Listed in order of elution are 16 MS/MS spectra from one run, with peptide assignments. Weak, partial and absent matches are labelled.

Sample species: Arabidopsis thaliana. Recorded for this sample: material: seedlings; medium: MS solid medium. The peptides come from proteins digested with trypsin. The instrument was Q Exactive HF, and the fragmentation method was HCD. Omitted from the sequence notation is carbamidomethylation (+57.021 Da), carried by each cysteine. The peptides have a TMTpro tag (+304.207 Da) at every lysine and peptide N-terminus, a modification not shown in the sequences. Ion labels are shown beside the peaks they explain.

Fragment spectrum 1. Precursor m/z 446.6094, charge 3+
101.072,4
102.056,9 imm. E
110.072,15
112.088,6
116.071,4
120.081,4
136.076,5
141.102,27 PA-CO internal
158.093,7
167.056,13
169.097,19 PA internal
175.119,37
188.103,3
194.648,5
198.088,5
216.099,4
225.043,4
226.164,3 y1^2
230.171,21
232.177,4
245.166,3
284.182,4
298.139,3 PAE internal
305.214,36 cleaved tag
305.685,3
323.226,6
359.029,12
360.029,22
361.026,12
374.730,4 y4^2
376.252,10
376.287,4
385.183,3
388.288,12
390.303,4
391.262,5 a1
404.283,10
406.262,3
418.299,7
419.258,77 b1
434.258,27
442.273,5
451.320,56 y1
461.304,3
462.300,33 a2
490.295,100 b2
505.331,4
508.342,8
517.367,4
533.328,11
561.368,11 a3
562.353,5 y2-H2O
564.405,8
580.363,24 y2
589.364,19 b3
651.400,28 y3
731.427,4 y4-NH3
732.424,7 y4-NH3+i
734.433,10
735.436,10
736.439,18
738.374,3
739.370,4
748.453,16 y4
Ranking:
- NAVPAEK selected as M+1 99%

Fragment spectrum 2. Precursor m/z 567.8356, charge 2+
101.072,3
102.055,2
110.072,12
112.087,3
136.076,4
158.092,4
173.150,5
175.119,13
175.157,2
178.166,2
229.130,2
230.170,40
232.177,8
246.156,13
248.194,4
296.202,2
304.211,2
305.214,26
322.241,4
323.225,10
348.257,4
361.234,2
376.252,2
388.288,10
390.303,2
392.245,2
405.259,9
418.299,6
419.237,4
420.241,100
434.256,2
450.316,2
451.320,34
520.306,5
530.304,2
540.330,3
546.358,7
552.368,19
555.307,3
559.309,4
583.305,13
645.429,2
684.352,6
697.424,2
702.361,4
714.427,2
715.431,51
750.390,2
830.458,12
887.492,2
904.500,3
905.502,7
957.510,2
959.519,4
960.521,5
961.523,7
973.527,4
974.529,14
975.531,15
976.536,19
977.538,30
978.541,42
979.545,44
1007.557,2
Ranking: no peptide assigned

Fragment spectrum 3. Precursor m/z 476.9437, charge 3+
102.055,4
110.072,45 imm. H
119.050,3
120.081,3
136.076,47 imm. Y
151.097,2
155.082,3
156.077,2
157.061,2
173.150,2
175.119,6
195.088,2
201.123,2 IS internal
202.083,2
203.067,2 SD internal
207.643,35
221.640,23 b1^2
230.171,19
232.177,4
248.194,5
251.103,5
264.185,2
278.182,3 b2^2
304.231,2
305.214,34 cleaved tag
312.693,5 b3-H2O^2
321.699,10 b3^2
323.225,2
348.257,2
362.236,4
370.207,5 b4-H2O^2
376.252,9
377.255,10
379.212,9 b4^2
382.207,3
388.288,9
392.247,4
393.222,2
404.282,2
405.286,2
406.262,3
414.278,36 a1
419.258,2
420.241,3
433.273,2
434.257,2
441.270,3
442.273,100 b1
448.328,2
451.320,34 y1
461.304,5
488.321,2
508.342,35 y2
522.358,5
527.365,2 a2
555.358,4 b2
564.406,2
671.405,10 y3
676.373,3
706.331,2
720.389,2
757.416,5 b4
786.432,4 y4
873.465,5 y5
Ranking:
- HISDYGK selected as M+1 98%

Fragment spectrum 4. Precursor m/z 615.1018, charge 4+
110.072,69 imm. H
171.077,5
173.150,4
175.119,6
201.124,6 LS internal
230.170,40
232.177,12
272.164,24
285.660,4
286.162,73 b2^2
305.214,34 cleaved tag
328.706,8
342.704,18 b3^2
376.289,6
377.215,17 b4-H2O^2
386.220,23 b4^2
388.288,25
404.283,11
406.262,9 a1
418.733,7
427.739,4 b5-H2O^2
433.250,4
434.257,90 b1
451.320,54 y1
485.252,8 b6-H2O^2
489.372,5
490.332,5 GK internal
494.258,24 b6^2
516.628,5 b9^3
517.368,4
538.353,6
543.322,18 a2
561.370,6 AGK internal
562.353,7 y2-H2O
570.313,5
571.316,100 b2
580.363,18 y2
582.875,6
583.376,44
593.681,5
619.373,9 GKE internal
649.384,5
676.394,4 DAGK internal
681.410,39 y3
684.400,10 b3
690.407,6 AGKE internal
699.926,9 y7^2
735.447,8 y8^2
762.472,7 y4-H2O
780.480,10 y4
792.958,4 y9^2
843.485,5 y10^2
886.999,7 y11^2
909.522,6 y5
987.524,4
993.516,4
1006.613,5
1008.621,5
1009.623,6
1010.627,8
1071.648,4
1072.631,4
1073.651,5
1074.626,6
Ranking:
- EHLSTDAGKEVTEK selected as M+1 99%

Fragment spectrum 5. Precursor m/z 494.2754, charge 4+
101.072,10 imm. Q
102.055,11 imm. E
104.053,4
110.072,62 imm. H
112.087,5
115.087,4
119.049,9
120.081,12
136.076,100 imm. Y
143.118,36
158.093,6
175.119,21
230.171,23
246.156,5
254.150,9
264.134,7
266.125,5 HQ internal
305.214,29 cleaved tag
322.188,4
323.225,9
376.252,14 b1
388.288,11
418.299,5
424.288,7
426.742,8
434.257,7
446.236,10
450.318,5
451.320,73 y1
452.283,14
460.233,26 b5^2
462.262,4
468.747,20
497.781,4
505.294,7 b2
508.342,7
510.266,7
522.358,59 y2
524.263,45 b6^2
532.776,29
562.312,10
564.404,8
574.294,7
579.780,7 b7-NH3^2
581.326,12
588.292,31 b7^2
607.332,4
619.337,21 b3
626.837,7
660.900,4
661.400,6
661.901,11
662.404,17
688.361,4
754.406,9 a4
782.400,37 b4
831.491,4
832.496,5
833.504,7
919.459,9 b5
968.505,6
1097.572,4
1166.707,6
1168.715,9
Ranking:
- AENYHQQYLAK selected as M+1 99%

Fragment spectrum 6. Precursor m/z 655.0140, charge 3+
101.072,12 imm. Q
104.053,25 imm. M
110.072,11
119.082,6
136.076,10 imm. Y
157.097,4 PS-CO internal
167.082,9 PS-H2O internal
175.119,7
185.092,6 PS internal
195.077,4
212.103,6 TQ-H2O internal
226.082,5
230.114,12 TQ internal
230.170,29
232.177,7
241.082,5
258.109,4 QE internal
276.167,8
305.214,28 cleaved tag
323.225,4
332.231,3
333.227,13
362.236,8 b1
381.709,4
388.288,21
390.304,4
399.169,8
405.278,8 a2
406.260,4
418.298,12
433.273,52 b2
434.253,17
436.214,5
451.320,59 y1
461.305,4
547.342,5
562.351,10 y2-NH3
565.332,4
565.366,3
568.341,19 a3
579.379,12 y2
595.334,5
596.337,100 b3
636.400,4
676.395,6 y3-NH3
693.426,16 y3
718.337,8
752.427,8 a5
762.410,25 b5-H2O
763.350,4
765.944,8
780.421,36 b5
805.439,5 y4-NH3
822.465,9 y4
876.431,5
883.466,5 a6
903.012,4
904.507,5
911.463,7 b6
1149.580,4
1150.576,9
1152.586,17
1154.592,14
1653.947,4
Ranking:
- GAYPSMTQENQK selected as M+1 99%

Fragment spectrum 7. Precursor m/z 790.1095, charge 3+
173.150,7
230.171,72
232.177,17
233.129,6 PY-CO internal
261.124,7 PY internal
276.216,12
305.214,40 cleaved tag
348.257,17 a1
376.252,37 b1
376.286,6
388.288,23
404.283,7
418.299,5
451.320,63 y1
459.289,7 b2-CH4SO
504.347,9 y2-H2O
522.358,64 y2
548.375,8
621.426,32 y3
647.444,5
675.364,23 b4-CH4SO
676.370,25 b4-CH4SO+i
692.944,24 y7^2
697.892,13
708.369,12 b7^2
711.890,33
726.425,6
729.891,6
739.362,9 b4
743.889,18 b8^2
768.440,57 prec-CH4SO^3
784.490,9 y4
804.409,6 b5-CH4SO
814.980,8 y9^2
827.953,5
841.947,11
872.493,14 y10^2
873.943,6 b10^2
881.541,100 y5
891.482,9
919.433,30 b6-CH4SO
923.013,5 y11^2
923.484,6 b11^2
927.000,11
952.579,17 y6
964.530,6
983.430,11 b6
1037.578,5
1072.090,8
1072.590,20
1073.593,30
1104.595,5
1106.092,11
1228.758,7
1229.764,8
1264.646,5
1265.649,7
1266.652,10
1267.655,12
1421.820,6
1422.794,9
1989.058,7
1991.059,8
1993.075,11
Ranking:
- AM[Oxidation]TDEDKAPYVAK selected as M+1 98%

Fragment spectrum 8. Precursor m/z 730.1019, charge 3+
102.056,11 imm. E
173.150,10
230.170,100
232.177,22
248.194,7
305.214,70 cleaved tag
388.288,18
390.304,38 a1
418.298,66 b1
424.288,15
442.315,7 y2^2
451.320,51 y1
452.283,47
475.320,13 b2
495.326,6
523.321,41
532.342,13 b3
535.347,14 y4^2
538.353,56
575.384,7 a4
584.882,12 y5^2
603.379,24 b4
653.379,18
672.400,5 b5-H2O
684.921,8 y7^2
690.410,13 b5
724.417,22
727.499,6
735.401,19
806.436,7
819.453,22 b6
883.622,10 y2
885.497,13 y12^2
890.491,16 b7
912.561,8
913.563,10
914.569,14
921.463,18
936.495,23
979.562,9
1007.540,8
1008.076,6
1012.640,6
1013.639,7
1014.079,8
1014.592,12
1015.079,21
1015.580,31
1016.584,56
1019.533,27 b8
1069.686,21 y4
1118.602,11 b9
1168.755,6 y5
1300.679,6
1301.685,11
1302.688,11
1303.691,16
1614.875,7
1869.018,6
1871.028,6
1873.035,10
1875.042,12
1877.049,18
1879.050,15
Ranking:
- IGGASEAEVGEKK selected as M+1 99%

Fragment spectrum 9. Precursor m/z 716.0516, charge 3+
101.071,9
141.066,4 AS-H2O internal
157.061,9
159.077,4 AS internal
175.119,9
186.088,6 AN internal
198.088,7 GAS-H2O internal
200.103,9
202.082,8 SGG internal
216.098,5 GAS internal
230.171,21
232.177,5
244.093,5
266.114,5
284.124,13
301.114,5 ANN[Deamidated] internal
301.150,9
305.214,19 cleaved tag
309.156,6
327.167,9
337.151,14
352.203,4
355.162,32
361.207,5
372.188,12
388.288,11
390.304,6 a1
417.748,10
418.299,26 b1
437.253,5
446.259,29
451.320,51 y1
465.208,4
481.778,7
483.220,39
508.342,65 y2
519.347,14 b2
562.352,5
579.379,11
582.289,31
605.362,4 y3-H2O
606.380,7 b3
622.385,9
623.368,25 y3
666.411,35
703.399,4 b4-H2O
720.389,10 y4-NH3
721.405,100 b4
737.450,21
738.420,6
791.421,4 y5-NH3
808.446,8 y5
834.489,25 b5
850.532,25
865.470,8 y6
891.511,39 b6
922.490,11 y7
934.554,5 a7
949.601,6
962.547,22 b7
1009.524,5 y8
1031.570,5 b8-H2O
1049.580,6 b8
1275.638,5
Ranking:
- LTSDLGASSSGGANN[Deamidated]GK selected as M+1 85%

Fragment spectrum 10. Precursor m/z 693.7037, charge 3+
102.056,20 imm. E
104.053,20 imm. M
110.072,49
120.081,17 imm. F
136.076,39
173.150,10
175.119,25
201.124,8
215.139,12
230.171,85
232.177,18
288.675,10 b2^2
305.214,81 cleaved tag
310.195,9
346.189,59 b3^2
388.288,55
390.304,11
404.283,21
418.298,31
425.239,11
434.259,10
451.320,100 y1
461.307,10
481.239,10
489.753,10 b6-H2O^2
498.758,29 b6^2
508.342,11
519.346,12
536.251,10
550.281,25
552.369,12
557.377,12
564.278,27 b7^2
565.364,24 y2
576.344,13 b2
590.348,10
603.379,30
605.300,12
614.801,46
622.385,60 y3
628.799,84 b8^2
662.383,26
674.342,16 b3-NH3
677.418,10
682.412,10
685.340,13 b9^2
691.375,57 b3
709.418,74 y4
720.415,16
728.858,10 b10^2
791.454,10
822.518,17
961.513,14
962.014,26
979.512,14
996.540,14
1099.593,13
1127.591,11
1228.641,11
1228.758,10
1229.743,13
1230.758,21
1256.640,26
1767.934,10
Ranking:
- RDDFTGMELSGNK selected as M+1 99%

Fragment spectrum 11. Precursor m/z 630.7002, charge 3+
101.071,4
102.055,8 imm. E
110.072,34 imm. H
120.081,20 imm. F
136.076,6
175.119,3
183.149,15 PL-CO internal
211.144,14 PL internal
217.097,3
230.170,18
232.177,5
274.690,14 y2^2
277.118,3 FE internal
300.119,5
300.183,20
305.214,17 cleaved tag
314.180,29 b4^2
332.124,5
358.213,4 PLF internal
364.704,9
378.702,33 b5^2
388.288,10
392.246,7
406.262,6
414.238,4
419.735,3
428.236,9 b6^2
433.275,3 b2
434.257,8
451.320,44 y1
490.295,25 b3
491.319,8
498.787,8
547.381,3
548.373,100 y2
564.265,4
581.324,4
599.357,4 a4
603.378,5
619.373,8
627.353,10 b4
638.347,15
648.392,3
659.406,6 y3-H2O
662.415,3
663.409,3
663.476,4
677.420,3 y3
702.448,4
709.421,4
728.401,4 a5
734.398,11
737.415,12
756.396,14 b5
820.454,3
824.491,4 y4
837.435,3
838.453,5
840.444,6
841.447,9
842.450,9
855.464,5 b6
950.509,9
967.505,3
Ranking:
- GAGHEVPLFEPK selected as M+1 99%

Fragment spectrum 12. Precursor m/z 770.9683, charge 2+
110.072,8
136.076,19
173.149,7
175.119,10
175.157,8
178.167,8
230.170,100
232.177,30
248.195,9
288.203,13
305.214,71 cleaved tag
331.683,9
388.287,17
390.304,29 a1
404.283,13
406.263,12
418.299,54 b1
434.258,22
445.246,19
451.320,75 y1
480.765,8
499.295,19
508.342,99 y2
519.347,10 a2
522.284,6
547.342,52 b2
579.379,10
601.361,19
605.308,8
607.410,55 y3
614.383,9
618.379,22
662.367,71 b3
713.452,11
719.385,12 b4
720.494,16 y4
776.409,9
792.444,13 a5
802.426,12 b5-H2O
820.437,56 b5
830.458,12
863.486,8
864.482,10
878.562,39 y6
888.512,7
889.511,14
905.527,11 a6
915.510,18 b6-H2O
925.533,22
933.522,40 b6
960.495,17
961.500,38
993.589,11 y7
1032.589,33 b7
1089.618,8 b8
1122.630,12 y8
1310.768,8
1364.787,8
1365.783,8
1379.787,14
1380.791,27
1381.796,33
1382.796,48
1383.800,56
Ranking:
- LEDGTIVGK selected as M+1 99%

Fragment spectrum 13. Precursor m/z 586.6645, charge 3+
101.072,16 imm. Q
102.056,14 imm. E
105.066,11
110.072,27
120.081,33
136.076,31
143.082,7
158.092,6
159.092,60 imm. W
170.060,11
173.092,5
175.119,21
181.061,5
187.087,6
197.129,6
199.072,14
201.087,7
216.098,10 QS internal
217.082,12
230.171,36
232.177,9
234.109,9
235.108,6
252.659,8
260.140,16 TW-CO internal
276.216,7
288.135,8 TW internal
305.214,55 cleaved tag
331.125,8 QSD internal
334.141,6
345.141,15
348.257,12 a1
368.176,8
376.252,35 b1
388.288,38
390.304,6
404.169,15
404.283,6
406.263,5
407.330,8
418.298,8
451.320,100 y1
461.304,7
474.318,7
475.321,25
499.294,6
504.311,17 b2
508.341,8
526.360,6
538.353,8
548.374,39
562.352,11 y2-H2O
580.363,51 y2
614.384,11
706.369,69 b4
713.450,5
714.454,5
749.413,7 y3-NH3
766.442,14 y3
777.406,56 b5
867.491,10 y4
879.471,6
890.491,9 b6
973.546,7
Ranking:
- AQSDAITWEK selected as M+1 99%

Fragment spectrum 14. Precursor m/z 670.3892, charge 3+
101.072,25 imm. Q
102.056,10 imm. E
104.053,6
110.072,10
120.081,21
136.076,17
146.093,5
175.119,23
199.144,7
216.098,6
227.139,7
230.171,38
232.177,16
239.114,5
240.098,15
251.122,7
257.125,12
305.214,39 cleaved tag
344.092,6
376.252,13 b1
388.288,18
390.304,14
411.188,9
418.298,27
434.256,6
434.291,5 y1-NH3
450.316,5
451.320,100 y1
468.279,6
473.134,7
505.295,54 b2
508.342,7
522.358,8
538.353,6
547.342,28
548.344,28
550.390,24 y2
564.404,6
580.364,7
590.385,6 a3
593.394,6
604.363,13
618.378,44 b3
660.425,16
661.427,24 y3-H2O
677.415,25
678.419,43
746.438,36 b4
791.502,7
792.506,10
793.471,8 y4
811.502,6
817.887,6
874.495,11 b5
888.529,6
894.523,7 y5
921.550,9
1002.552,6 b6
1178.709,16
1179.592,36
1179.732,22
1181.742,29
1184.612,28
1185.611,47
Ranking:
- AEIQQQLTNEVK 99%

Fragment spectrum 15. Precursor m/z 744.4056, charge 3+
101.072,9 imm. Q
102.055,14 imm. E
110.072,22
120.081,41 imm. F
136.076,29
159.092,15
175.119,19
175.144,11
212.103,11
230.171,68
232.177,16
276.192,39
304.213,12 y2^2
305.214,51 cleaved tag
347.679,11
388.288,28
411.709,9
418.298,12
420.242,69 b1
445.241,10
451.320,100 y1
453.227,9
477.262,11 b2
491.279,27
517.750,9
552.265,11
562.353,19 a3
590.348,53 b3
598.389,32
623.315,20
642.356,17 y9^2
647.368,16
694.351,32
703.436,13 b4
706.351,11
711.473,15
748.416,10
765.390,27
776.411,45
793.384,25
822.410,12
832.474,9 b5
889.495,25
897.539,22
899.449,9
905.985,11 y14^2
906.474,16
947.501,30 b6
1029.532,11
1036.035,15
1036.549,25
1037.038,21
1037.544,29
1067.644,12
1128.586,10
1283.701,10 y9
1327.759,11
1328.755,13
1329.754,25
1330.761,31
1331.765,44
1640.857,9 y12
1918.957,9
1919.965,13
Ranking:
- DGILEDFATQGGDRK selected as M+1 99%

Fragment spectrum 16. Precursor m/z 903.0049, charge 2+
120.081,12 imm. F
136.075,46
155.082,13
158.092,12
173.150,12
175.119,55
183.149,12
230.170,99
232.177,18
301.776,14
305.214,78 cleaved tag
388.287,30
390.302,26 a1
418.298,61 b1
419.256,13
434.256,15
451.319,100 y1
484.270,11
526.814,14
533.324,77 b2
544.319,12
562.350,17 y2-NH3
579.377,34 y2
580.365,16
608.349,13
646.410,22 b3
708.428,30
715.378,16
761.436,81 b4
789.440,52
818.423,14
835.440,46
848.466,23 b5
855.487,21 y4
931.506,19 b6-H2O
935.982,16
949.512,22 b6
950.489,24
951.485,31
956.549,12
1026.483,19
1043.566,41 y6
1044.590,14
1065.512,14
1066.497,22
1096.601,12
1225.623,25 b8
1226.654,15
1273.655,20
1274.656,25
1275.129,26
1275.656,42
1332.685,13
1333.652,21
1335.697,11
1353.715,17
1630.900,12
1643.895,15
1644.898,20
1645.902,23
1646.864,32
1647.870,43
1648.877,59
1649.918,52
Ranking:
- LDLDSTFEQK selected as M+1 99%